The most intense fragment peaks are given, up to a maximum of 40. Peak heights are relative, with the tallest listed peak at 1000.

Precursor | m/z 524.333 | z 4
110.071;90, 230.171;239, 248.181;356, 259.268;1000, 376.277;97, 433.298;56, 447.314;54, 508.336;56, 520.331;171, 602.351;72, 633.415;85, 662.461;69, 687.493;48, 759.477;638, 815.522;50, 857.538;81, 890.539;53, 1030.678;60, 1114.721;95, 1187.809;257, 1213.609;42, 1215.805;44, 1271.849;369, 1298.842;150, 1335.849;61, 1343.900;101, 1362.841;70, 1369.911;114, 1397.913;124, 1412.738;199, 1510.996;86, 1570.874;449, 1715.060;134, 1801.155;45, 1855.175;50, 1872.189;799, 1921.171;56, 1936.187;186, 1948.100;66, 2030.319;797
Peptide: (tmt)-K(tmt)GDK(tmt)VM(ox)VISGK(tmt), secure, 99%
Modified residues: a TMT 6/10/11-plex tag on the N-terminus, a TMT 6/10/11-plex tag on K1, a TMT 6/10/11-plex tag on K4, oxidation on M6 and a TMT 6/10/11-plex tag on K11; Theoretical neutral mass: 2093.3054 Da; Bond coverage: 7 of 10; Source protein: Large ribosomal subunit protein uL24 (rplX, P0CI78); Protein positions: 5-15; Protein's organism: Bacillus subtilis; Observed mass: 2093.303 Da
Assigned peaks: 230.17 (whole tag), 376.28 (y1), 433.30 (y2), 508.34 (prec-CH4SO++++), 520.33 (y3), 633.42 (y4), 759.48 (b3), 815.52 (y6-CH4SO), 1187.81 (a5), 1215.81 (b5), 1271.85 (y8-CH4SO), 1298.84 (b6-CH4SO), 1335.85 (y8), 1362.84 (b6), 1397.91 (b7-CH4SO), 1511.00 (b8-CH4SO)

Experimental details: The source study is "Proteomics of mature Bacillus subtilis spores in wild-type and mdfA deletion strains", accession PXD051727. Organism of origin: Bacillus subtilis PY79. Conditions of this sample: strain: PY79; material: mature spores; extract: high pH reversed-phase peptide fraction; fraction: 7. The proteins had been digested by trypsin. The spectra were recorded on Orbitrap Fusion.